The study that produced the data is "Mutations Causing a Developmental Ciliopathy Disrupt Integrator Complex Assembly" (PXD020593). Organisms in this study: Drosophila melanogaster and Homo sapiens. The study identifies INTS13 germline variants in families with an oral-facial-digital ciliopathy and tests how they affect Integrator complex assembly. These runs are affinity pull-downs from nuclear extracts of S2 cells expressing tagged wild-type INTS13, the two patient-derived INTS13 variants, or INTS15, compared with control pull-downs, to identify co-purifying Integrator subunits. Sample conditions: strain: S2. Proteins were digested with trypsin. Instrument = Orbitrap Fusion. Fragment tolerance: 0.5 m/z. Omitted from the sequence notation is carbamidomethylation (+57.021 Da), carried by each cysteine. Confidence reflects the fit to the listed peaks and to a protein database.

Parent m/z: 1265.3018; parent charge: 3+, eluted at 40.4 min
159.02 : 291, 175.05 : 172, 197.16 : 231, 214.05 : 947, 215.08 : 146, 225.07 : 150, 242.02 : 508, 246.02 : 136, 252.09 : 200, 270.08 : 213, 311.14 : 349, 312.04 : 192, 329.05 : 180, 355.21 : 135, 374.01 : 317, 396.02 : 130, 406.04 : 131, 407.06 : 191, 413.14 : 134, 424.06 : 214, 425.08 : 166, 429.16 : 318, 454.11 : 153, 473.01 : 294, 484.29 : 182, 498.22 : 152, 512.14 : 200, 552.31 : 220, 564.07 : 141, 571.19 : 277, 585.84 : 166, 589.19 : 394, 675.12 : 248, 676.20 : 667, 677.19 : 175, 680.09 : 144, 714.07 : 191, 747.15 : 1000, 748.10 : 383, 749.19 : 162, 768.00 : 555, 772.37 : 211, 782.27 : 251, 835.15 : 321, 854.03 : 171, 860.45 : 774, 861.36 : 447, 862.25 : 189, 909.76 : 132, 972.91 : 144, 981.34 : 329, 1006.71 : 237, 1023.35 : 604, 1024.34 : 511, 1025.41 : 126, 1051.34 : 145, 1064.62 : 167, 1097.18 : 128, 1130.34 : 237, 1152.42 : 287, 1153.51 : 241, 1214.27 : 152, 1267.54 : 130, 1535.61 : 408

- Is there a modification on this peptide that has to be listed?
  No, none.

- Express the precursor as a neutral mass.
  Applying (m/z − 1.00728) × 3 yields 3792.884 Da.

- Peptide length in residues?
  A total of 34 residues.

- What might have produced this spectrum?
  QISIQQTAFDVEKLDDELWPTALEYLASSQGAAR (confidence 99%)

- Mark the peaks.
  175.05 = y1, 246.02 = y2, 374.01 = y4, 589.19 = y6, 676.20 = y7, 747.15 = y8, 860.45 = y9, 1023.35 = y10, 512.14 = y10^2+, 1152.42 = y11, 768.00 = y15^2+, 1097.18 = y20^2+, 242.02 = b2, 329.05 = b3, 981.34 = b17^2+, 1130.34 = b19^2+, 571.19 = y6-H2O, 225.07 = b2-NH3, 311.14 = b3-H2O, 424.06 = b4-H2O, 782.27 = b7-NH3, 214.05 = a2, 677.19 = y7 13C, 748.10 = y8 13C, 861.36 = y9 13C

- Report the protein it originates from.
  IP09724p (Dmel\CG15877, Q9W019, Drosophila melanogaster), residues 197 to 230.